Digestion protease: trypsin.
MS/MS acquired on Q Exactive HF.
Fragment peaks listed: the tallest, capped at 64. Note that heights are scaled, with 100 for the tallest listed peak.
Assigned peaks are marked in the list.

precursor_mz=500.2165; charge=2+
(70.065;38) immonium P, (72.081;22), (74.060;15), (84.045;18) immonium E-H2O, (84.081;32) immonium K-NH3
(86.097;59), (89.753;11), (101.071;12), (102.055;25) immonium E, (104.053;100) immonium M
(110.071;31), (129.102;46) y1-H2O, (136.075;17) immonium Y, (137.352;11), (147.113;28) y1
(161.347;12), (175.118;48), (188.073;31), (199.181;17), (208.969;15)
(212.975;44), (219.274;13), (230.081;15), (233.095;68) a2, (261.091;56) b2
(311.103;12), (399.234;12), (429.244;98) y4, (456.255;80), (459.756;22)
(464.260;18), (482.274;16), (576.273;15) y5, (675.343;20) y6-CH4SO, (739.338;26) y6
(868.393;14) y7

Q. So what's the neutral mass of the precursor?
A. That works out to 998.418 Da: (m/z − 1.00728) × 2.

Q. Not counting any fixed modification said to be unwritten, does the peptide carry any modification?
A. Yes, specifically oxidation on M4.

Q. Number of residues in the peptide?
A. It has 8 residues.

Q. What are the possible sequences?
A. MEYM[+15.9949]PANK
Confidence: very strong, 99%

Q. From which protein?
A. Solute carrier family 15 member 2 (SLC15A2, A0AAA9RUG7), residues 598 to 605.